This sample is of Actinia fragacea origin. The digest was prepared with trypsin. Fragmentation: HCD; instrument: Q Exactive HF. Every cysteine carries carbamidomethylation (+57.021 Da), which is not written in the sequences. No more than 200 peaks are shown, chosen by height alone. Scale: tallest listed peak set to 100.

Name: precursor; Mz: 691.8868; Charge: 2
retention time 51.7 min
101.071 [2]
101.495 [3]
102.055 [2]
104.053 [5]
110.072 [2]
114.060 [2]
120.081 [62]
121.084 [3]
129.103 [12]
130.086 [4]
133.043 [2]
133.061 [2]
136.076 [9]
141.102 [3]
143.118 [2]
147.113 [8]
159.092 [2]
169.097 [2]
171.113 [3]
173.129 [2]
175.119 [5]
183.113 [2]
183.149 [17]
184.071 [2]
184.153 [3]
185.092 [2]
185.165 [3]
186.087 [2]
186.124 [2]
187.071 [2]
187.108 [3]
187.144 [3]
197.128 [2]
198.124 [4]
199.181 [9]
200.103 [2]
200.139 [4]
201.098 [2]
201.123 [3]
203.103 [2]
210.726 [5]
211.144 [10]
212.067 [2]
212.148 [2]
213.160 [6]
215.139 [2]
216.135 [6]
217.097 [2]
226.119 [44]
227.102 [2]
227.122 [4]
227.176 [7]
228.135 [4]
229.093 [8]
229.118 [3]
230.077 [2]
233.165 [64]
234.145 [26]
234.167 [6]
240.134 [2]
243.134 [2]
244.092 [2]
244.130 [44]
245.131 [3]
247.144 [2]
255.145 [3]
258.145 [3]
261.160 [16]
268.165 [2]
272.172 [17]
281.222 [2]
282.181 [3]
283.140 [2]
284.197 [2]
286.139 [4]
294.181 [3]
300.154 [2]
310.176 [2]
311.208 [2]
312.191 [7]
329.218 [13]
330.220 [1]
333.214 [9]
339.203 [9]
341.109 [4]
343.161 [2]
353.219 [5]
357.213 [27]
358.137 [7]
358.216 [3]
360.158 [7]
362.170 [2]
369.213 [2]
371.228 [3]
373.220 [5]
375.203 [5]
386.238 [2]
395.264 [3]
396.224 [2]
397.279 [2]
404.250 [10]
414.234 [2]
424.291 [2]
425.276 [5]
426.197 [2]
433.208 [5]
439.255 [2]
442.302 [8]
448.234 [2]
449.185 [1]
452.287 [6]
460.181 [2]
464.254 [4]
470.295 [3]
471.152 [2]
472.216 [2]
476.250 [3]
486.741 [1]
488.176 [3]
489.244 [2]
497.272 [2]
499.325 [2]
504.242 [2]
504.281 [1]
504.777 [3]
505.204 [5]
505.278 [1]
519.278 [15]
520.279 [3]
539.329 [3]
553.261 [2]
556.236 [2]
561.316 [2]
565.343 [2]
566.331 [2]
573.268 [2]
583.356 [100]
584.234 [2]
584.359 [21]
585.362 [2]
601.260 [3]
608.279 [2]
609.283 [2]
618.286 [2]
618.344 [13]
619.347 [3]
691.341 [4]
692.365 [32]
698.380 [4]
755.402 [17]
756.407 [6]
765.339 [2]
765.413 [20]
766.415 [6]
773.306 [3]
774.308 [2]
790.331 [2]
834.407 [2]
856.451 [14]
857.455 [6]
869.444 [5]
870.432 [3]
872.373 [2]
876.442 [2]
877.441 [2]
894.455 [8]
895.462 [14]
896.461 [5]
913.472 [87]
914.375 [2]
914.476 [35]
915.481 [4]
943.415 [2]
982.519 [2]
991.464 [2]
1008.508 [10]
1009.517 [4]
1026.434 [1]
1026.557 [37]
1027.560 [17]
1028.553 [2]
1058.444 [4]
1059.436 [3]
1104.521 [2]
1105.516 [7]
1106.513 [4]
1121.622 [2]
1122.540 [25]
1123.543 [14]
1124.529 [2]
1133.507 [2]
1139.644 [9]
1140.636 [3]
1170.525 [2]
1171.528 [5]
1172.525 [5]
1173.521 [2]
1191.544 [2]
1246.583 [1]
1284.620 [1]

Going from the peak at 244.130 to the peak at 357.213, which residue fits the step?
The separation is 113.083, consistent with leucine or isoleucine (L/I) at residue mass 113.084.

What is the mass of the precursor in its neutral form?
1381.759 Da; that is (m/z − 1.00728) times 2.

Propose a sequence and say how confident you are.
GSVLLGTGDPLTPR
Est. probability: 0.99

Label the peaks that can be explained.
143.118 = int LG-CO, 169.097 = int SV-H2O, 171.113 = int LG, 175.119 = y1+, 183.149 = int PL-CO, 184.153 = int PL-CO iso1, 185.165 = int VL-CO, 187.108 = int SV, 187.144 = int LT-CO, 197.128 = int LT-H2O, 199.181 = int LL-CO, 211.144 = int PL, 212.148 = int PL iso1, 213.160 = int VL, 215.139 = int LT, 216.135 = a3+, 226.119 = b3-H2O+, 227.122 = b3-H2O+ iso1, 227.176 = int LL, 244.130 = b3+, 245.131 = b3+ iso1, 255.145 = y2-NH3+, 272.172 = y2+, 284.197 = int LLG, 294.181 = int PLT-H2O, 312.191 = int PLT, 329.218 = a4+, 330.220 = a4+ iso1, 339.203 = b4-H2O+, 357.213 = b4+, 358.216 = b4+ iso1, 373.220 = y3+, 442.302 = a5+, 448.234 = y9-H2O++, 452.287 = b5-H2O+, 470.295 = b5+, 504.777 = y10-H2O++, 505.278 = y10-H2O++ iso1, 561.316 = y11-H2O++, 565.343 = y5-H2O+, 566.331 = y5-NH3+, 583.356 = y5+, 584.359 = y5+ iso1, 585.362 = y5+ iso2, 698.380 = y6+, 755.402 = y7+, 756.407 = y7+ iso1, 856.451 = y8+, 857.455 = y8+ iso1, 895.462 = y9-H2O+, 896.461 = y9-H2O+ iso1, 913.472 = y9+, 914.476 = y9+ iso1, 915.481 = y9+ iso2, 1026.557 = y10+, 1027.560 = y10+ iso1, 1121.622 = y11-H2O+, 1139.644 = y11+

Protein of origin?
glutamate carboxypeptidase II (LOC116292985, A0A6P8HIJ9, Actinia tenebrosa), residues 281 to 294.

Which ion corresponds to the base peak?
The identity of the m/z 583.356 peak is y5+: the last 5 residues (PLTPR), charge 1+.

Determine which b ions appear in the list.
b3, b4 and b5.

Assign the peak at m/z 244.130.
Assignment for m/z 244.130: b3+, i.e. the first 3 residues (GSV), charge 1+.